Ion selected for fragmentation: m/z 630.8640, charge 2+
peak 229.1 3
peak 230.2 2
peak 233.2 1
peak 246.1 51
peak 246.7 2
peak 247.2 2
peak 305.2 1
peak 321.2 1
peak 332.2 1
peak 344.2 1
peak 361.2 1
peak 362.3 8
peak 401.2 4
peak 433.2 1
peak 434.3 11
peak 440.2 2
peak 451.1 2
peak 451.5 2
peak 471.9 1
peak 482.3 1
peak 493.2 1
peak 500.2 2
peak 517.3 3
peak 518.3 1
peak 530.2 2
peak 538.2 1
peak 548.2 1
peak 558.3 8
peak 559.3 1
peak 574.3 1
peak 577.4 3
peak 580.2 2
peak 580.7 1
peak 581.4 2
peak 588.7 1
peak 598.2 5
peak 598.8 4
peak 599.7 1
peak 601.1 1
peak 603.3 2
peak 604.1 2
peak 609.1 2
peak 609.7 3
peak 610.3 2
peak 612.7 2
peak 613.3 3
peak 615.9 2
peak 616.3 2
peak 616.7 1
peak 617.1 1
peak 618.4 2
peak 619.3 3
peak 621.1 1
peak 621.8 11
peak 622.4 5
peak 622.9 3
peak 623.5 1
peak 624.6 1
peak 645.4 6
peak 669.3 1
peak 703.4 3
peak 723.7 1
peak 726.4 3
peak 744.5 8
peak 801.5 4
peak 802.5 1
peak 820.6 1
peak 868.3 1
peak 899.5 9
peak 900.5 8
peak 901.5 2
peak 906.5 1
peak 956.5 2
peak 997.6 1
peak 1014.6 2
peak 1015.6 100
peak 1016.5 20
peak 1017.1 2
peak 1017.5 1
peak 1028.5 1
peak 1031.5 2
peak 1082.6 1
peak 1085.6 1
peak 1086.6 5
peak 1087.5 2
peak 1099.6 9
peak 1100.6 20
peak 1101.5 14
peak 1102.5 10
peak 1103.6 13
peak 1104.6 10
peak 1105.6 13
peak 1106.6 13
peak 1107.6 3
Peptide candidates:
  [TMTpro]-GPVSVGVDAR (high)
Elemental formula: C48[13C]7H94N14[15N]2O17
Calculated monoisotopic mass: 1259.7158 Da
Share of listed intensity explained: 51%
Bonds covered: 7 of 9
Protein's organism: Homo sapiens
Residues whose order the peaks leave open: P2-V3, V7-D8
Identified fragments: 229.1 -> y2-NH3, 246.1 -> y2, 362.3 -> b1, 517.3 -> y5, 518.3 -> y5+i, 558.3 -> b3, 559.3 -> b3+i, 621.8 -> parent-H2O²⁺, 645.4 -> b4, 703.4 -> y7, 726.4 -> b5-H2O, 744.5 -> b5, 801.5 -> b6, 899.5 -> y9, 1015.6 -> b8, 1016.5 -> b8+i, 1086.6 -> b9, 1087.5 -> b9+i

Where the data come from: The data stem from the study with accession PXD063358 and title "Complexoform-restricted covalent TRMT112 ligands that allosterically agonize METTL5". This one is from Homo sapiens. Sample conditions: strain: Ramos; material: cells; extract: streptavidin enrichment of probe-labelled proteins (protein-directed ABPP); method: TMT multiplex, MS3, Orbitrap; multiplexed conditions: DMSO or competitors FWG-1A, FWG-1B, FWG-2A, FWG-2B (50 µM, 3 h) followed by alkyne probes FWG-3A, FWG-3B, FWG-4A, FWG-4B (10 µM, 1 h); fraction: 06. Protease for the digest: trypsin. For these spectra the fragmentation method was CID. Fragment tolerance: 0.5 m/z.